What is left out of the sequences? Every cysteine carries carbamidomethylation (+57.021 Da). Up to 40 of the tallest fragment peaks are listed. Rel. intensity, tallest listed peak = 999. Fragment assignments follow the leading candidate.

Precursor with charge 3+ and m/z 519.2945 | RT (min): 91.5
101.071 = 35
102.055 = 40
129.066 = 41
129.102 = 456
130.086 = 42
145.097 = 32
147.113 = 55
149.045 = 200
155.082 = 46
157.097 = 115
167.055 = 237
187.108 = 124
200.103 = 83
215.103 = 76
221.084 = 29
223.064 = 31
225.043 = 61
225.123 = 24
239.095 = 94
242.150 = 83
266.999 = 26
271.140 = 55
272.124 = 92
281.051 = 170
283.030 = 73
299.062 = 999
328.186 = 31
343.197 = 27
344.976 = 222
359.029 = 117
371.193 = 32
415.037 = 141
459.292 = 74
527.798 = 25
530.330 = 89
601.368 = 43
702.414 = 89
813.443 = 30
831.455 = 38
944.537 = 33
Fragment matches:
| m/z | ion |
|---|---|
| 147.11 | y1+ +K |
| 459.29 | y5+ |
| 530.33 | y6+ +A |
| 601.37 | y7+ +A |
| 702.41 | y8+ +T |
| 831.46 | y9+ +E |
| 944.54 | y10+ +L |
| 157.10 | b2+ +GV |
| 272.12 | b3+ +D |
| 371.19 | b4+ +V |
| 130.09 | y1-NH3+ |
| 343.20 | y8-NH3++ |
| 813.44 | y9-H2O+ |
| 527.80 | y11-H2O++ |
| 129.10 | a2+ |
| 200.10 | internal AAG |
| 271.14 | internal AAGA |
| 328.19 | internal DVI |
| 101.07 | imm. Q |
| 102.06 | imm. E |
Sequence: GVDVIQLETAAGAAIK (near certain)
Elemental formula: C68H118N18O23; Calculated monoisotopic mass: 1554.8617 Da; Precursor error: -0.0 ppm; Share of listed intensity explained: 34%; Backbone bonds with an ion: 10 of 15; Species: Brugia malayi; Measured neutral mass: 1554.862 Da

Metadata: Sample organism: Brugia malayi. Sample conditions: material: whole worms; time: adult female; treatment: PNGase F deglycosylation in 18O water; extract: total tryptic peptides (no enrichment). Proteins were digested with trypsin. Instrument and fragmentation method: Q Exactive, HCD.